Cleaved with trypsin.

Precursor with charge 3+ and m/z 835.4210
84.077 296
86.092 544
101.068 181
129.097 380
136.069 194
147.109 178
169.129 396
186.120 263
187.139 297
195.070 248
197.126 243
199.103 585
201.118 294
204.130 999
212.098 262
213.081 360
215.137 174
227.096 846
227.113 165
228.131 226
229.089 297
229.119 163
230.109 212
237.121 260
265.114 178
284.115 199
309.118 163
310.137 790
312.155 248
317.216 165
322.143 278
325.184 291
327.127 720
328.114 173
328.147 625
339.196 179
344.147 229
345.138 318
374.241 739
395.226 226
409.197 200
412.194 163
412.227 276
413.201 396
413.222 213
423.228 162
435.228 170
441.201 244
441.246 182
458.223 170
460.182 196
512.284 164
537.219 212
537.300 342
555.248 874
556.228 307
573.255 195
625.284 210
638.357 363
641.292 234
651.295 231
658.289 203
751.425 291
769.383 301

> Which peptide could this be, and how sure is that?
QTDIDPVPETLSDNNNLTYGIGK (almost certain, 99%)

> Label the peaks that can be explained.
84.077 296 immonium K-NH3
86.092 544 ?
101.068 181 a1
129.097 380 ?
136.069 194 ?
147.109 178 y1
169.129 396 ?
186.120 263 y2-H2O
187.139 297 ?
195.070 248 ?
197.126 243 ?
199.103 585 ?
201.118 294 ?
204.130 999 y2
212.098 262 b2-H2O
213.081 360 b2-NH3
215.137 174 ?
227.096 846 ?
227.113 165 ?
228.131 226 GIG internal
229.089 297 ?
229.119 163 ?
230.109 212 b2
237.121 260 ?
265.114 178 ?
284.115 199 ?
309.118 163 ?
310.137 790 PET-H2O internal
312.155 248 DPV internal
317.216 165 y3
322.143 278 TYG internal
325.184 291 ?
327.127 720 b3-H2O
328.114 173 b3-NH3
328.147 625 PET internal
339.196 179 ?
344.147 229 DID internal
345.138 318 b3
374.241 739 y4
395.226 226 ?
409.197 200 ?
412.194 163 ?
412.227 276 ?
413.201 396 ?
413.222 213 ?
423.228 162 PVPE internal
435.228 170 LTYG internal
441.201 244 b4-NH3
441.246 182 ?
458.223 170 b4
460.182 196 ?
512.284 164 ?
537.219 212 ?
537.300 342 y5
555.248 874 b5-H2O
556.228 307 b5-NH3
573.255 195 b5
625.284 210 ?
638.357 363 y6
641.292 234 ?
651.295 231 ?
658.289 203 ?
751.425 291 y7
769.383 301 b7

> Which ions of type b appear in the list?
b2, b3, b4, b5 and b7.